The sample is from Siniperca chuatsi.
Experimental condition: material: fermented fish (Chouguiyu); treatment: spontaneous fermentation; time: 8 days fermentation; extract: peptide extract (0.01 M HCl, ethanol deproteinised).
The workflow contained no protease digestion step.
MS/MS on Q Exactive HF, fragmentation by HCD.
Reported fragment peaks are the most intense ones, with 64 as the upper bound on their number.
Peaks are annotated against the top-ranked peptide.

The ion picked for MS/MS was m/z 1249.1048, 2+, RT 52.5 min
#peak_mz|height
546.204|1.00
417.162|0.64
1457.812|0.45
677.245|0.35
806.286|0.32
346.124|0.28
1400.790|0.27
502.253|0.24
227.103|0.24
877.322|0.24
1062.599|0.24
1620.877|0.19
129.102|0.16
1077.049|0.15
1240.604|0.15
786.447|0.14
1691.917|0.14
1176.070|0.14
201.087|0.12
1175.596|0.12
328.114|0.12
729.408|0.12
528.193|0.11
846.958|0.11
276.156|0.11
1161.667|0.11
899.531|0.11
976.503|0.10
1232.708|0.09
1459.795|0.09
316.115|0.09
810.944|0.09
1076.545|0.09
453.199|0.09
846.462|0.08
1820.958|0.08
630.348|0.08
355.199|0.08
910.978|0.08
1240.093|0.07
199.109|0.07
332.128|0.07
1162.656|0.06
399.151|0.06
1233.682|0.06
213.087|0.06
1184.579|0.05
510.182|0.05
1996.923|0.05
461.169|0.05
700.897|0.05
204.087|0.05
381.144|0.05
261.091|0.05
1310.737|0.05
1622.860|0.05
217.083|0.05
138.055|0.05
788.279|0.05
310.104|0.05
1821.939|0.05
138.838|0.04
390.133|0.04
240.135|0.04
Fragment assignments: 276.156 is y2 +KE | 502.253 is y4 +PE | 630.348 is y5 +K | 786.447 is y6 +R | 899.531 is y7 +L | 1062.599 is y8 +Y | 1161.667 is y9 +V | 1232.708 is y10 +A | 1400.790 is y12 +PA | 700.897 is y12 2+ | 1457.812 is y13 +G | 729.408 is y13 2+ | 1620.877 is y14 +Y | 810.944 is y14 2+ | 1691.917 is y15 +A | 846.462 is y15 2+ | 1820.958 is y16 +E | 910.978 is y16 2+ | 976.503 is y17 2+ +M | 1076.545 is y19 2+ +AE | 1184.579 is y21 2+ +TD | 346.124 is b3 +(+42.01)-STD | 417.162 is b4 +A | 546.204 is b5 +E | 677.245 is b6 +M | 806.286 is b7 +E | 877.322 is b8 +A | 1176.070 is y21-NH3 2+ | 213.087 is b2-H2O | 328.114 is b3-H2O | 399.151 is b4-H2O | 528.193 is b5-H2O | 788.279 is b7-H2O | 1240.093 is precursor-H2O 2+ | 1240.604 is precursor-NH3 2+ | 199.109 is internal PE-CO | 201.087 is internal AE | 217.083 is internal TD | 227.103 is internal PE | 240.135 is internal PAA | 261.091 is internal EM | 316.115 is internal DAE | 332.128 is internal AEM | 355.199 is internal KPE | 390.133 is internal EME | 461.169 is internal AEME | 846.958 is y15 2+ iso1 | 1077.049 is y19 2+ iso1
Assignment: (+42.01)-STDAEMEAYGPAAVYLRKPEKE (very strong)
Mods: acetylation on the N-terminus
Matched intensity: 88%
Cleavages seen: 17 of 21
Order not shown by the fragments: T2-D3, P11-A12, P19-E20, K21-E22